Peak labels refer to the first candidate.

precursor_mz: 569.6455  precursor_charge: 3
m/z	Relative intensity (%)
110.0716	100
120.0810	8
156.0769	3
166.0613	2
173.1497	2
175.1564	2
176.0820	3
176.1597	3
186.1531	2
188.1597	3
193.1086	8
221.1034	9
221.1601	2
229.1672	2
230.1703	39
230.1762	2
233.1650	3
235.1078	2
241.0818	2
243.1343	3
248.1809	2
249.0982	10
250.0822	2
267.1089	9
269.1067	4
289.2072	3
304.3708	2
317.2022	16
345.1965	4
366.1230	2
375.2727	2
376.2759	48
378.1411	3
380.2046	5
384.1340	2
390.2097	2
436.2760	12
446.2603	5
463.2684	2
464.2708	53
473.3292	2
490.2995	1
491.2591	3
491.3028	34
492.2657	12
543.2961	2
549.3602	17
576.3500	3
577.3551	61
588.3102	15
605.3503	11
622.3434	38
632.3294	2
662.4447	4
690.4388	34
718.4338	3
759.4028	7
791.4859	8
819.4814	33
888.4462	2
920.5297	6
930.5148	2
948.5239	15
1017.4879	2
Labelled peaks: {"376.2759": "y1 +K[TMT6plex]", "491.3028": "y2 +D", "622.3434": "y3 +M", "759.4028": "y4 +H", "380.2046": "y4^2", "888.4462": "y5 +E", "1017.4879": "y6 +E", "317.2022": "b1 +[TMT6plex]-S", "464.2708": "b2 +F", "577.3551": "b3 +I", "690.4388": "b4 +L", "819.4814": "b5 +E", "948.5239": "b6 +E", "543.2961": "b7^2 +H", "446.2603": "b2-18", "930.5148": "b6-18", "289.2072": "a1", "436.2760": "a2", "549.3602": "a3", "662.4447": "a4", "791.4859": "a5", "920.5297": "a6", "243.1343": "int. LE", "249.0982": "int. EH-18", "267.1089": "int. EH", "269.1067": "int. HM", "384.1340": "int. HMD", "110.0716": "imm. H", "120.0810": "imm. F", "230.1703": "intact tag"}
Putative IDs:
* [TMT6plex]-SFILEEHMDK[TMT6plex]	99%
Modifications: a TMT 6/10/11-plex tag on the N-terminus and a TMT 6/10/11-plex tag on K10; Chemical formula: C71[13C]8H125N15[15N]2O22S; Calculated monoisotopic mass: 1705.9115 Da; Precursor error: +1.9 ppm; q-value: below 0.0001; Protein: 3-hydroxyisobutyryl-CoA hydrolase, mitochondrial (HIBCH, Q6NVY1); Protein positions: 258-267; Taxon: Homo sapiens; Precursor neutral mass: 1705.915 Da

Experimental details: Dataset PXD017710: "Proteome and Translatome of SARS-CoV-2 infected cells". Organism: Homo sapiens. The sample: run type: fraction series; material: cells; fraction: 4. Peptides were produced with trypsin as the protease. Run on Q Exactive HF, fragmented with HCD.